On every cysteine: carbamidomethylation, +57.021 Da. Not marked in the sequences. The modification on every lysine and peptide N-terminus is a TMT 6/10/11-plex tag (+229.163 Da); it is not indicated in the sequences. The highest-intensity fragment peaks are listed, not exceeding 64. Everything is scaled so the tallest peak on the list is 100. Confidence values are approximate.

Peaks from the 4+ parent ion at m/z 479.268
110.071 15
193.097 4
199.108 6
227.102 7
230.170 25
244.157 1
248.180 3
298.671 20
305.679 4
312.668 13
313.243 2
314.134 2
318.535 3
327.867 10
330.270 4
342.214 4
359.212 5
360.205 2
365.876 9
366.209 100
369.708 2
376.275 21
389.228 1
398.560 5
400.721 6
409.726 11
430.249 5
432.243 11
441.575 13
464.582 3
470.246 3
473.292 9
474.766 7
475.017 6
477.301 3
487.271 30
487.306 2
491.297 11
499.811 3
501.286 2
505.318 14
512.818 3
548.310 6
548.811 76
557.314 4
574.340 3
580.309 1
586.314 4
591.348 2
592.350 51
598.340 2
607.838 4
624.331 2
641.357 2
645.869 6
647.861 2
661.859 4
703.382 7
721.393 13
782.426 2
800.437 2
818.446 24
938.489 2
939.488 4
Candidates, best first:
- EAGHKDPESEK: 99%
Mods: only the fixed ones
Calculated monoisotopic mass: 1913.0463 Da
Explained intensity: 81%
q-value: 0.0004
Organism: Chaetomium thermophilum
Neutral mass: 1913.043 Da
Order not shown by the fragments: none
Annotated peaks: 366.209: b6 3+ | 548.811: b6 2+ | 592.350: y3 | 487.271: b3 | 230.170: cleaved tag | 818.446: y5 | 376.275: y1 | 110.071: Imm-H | 505.318: y2 | 721.393: y4 | 441.575: b8 3+ | 312.668: b4 2+ | 491.297: b5 2+ | 409.726: y5 2+ | 327.867: b5 3+ | 473.292: int. KD | 474.766: precursor-H2O 4+ | 703.382: y4-H2O | 227.102: int. PE | 400.721: y5-H2O 2+ | 645.869: y7 2+ | 475.017: precursor-NH3 4+ | 199.108: int. PE-CO | 398.560: b7 3+ | 430.249: b2 | 359.212: b1 | 661.859: b8 2+ | 574.340: y3-H2O | 487.306: y2-H2O | 314.134: int. PES | 800.437: y5-H2O | 624.331: b4 | 244.157: y2-H2O 2+

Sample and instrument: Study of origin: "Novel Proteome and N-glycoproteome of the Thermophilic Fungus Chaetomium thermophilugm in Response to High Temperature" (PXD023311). Sample from Thermochaetoides thermophila. Sample conditions: strain: CGMCC 3.17990; material: mycelium; medium: CCM medium; time: 3 days growth; temperature: 30, 50 and 55 °C mixed in one TMT set; fraction: 2. Proteins were subjected to digestion with trypsin. Mass spectrometer Q Exactive Plus, fragmentation HCD.